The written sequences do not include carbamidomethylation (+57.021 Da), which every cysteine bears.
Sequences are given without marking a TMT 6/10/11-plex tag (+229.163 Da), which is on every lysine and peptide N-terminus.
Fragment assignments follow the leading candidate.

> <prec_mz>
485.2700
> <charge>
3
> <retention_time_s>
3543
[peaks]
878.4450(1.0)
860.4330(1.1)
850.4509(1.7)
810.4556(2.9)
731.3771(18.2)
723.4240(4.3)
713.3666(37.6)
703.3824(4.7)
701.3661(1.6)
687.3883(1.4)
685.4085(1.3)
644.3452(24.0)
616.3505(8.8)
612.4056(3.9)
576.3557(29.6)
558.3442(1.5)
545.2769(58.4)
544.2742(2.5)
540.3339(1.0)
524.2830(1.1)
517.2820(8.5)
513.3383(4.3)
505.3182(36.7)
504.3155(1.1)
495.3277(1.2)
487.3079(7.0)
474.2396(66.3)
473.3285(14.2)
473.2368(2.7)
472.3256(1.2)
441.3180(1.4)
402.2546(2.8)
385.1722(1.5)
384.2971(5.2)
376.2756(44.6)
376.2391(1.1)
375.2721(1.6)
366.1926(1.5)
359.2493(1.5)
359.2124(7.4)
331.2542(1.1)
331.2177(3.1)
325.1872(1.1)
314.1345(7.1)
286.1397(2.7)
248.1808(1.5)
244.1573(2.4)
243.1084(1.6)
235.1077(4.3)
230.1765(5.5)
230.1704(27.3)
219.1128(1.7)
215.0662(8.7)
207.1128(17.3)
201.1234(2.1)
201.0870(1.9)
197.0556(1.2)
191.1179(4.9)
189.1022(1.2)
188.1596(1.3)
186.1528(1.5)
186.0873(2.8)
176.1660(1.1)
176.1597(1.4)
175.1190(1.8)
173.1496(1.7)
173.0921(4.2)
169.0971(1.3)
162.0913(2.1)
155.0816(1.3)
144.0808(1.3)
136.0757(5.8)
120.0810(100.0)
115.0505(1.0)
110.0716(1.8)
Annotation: 376.28 (y1+ +K), 505.32 (y2+ +E), 576.36 (y3+ +A), 723.42 (y4+ +F), 810.46 (y5+ +S), 359.21 (b1+ +E), 474.24 (b2+ +D), 545.28 (b3+ +A), 644.35 (b4+ +V), 731.38 (b5+ +S), 878.45 (b6+ +F), 359.25 (y1-NH3+), 487.31 (y2-H2O+), 244.16 (y2-H2O++), 558.34 (y3-H2O+), 713.37 (b5-H2O+), 860.43 (b6-H2O+), 331.22 (a1+), 517.28 (a3+), 616.35 (a4+), 703.38 (a5+), 850.45 (a6+), 173.09 (int. AE-CO), 191.12 (int. FA-CO), 201.09 (int. AE), 207.11 (int. SF-CO), 219.11 (int. FA), 235.11 (int. SF), 286.14 (int. DAV), 120.08 (immonium F), 230.17 (tag ion)
Putative peptide: EDAVSFAEK (0.99)
Modifications: only the fixed ones; Molecular formula: C59[13C]8H106N12[15N]2O21; Bonds covered: 8 of 8; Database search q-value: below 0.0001; Source protein: NADH dehydrogenase [ubiquinone] iron-sulfur protein 4, mitochondrial (NDUFS4, O43181); Species: Homo sapiens; Residues the ladder does not order: none

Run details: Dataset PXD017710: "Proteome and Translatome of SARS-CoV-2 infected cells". Sample from Homo sapiens. Sample details: run type: fraction series; material: cells; fraction: 2. Protease: trypsin. The fragmentation method was HCD, and the measurements were made on Q Exactive HF.